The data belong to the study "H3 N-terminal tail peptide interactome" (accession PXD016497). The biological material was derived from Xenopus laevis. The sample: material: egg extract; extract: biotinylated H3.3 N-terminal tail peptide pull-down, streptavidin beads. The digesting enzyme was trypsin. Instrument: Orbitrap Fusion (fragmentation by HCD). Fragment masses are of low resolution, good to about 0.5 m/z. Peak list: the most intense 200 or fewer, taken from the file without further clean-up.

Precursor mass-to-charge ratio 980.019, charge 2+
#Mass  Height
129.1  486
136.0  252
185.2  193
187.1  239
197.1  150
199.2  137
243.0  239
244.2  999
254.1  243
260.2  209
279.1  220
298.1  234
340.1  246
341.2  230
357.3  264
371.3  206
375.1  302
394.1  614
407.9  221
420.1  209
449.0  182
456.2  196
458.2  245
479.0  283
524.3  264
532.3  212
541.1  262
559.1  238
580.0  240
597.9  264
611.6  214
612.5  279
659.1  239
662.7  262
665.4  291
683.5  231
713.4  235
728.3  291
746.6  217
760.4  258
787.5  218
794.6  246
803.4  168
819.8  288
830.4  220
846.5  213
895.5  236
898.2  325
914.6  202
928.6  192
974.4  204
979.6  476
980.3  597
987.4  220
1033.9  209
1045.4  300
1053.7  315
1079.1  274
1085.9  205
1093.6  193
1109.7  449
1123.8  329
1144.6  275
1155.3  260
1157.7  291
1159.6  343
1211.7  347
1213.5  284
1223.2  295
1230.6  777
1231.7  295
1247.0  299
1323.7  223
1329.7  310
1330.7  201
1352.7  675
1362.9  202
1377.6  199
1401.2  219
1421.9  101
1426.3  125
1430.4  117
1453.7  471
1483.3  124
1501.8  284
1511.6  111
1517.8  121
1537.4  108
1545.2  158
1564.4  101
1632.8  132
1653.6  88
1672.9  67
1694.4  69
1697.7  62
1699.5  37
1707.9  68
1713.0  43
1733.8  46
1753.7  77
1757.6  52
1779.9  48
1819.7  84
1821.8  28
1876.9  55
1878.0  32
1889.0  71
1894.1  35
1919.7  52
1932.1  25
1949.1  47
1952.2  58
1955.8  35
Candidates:
* ASLGETAVACDFGPLAVLPK [0.90]
PTMs: none | Formula: C88H143N21O27S | Matched intensity: 21% | Cleavages seen: 7 of 19 | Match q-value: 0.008 | Precursor neutral mass: 1958.023 Da | Order not shown by the fragments: A1-E5, T6-A7, C10-F12, G13-A16, L18-K20
Peak assignments: 129.1 y1-H2O | 244.2 y2 or a3 | 254.1 b3-H2O | 357.3 y3 | 456.2 y4 | 458.2 b5 | 665.4 y13++ | 794.6 y8 | 1159.6 y11 | 1230.6 y12 | 1231.7 y12 iso1 | 1329.7 y13 | 1330.7 y13 iso1 | 1501.8 y15 | 1697.7 b18-H2O